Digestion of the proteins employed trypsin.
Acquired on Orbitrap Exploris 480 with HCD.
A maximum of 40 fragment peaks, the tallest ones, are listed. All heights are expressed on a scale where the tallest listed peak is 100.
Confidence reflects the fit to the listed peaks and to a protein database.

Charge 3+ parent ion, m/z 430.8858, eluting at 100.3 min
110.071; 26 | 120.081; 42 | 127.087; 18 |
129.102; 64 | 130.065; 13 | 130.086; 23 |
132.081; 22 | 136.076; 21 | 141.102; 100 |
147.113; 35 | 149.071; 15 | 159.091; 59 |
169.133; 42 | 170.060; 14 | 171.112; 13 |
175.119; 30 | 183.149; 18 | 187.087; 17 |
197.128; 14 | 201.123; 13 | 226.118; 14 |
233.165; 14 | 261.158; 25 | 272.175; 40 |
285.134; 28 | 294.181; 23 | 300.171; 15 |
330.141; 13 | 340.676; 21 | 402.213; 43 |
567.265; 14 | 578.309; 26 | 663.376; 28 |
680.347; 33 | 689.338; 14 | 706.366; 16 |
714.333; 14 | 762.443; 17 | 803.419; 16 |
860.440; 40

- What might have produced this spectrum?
  LWMGPQFHFK
Match probability: 99%

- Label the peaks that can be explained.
  110.071 (imm. H), 120.081 (imm. F), 129.102 (y1-H2O), 130.086 (y1-NH3), 147.113 (y1), 159.091 (imm. W), 226.118 (internal-PQ), 272.175 (a2), 285.134 (internal-FH), 294.181 (y2), 300.171 (b2), 402.213 (y6++), 578.309 (y4), 689.338 (y5-NH3), 706.366 (y5), 803.419 (y6), 860.440 (y7)

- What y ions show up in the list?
  y1, y2, y4, y5, y6 and y7.

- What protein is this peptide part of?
  BCAS3 microtubule associated cell migration factor (Bcas3, Q8CCN5), residues 738 to 747.

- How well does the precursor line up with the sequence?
  m/z (calc) = 430.8866; error = -1.8 ppm.